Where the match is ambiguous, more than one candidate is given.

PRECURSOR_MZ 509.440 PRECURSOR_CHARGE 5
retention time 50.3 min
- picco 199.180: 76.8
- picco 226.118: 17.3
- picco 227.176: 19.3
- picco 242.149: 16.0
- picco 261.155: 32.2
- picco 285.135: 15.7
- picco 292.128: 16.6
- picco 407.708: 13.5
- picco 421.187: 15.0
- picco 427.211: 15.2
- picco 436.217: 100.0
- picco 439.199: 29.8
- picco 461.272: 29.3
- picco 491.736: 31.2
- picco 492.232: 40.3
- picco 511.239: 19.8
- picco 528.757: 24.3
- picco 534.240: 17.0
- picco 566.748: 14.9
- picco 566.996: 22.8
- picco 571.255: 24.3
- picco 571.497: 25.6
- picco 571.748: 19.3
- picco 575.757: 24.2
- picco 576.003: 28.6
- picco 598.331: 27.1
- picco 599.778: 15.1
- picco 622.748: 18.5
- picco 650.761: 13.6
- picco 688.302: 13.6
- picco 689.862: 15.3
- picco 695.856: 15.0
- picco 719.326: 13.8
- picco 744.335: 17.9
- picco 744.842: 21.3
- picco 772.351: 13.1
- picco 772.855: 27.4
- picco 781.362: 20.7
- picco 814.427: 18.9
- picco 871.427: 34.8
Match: LIQFHFHW[+31.9898]GSSDGQGSEHTVNK
ID confidence: 35%
Neutral mass: 2542.164 Da
Fragment annotation:
* 199.180 = a_2
* 227.176 = b_2
* 242.149 = int. IQ
* 261.155 = y_2
* 285.135 = int. FH
* 407.708 = y_7^2
* 427.211 = y_8-H2O^2
* 436.217 = y_8^2
* 461.272 = y_4
* 491.736 = y_9-NH3^2
* 528.757 = y_10^2
* 598.331 = y_5
* 744.335 = b_12^2
* 744.842 = b_12^2 13C
* 772.855 = b_13^2
* 871.427 = y_8

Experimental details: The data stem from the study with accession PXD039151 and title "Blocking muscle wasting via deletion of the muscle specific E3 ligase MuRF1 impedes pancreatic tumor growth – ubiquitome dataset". Organism: Mus musculus. Digestion was done with trypsin. The peptide ions were fragmented by HCD; the mass spectrometer was Orbitrap Fusion Lumos.